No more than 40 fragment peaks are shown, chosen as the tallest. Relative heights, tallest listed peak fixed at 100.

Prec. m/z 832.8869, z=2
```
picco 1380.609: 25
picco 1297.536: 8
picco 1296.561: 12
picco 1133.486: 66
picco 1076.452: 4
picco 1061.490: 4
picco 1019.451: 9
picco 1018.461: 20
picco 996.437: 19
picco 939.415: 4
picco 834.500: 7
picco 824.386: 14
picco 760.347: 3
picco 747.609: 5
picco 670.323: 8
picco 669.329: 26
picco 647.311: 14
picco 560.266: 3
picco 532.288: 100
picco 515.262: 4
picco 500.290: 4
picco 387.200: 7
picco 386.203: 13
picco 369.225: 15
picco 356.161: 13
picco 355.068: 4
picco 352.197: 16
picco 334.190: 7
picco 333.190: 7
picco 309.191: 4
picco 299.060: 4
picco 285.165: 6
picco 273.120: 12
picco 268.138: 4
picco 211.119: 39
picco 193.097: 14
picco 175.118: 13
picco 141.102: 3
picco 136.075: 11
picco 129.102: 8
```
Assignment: (+57.02)-ARPATDSFDDYPPR [0.35]
Fragment ions:
  532.29 y4
  1133.49 b10
  669.33 b6
  1380.61 y12
  1018.46 b9
  996.44 y8
  352.20 y3-17
  369.23 y3
  824.39 parent-17^2
  647.31 y5
  175.12 y1
  1296.56 b11
  136.08 imm Y
  285.17 b2
  268.14 b2-17
  515.26 y4-17
  760.35 y13-17^2

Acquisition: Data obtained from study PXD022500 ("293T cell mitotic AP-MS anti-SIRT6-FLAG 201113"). Species: Homo sapiens. Experimental condition: strain: HEK293T; material: cells; treatment: paclitaxel (mitotic arrest); time: mitosis; medium: DMEM with 10% fetal bovine serum; extract: anti-FLAG immunoprecipitation, in-gel digest. Protein digestion was performed with trypsin. Acquired on Q Exactive HF with HCD.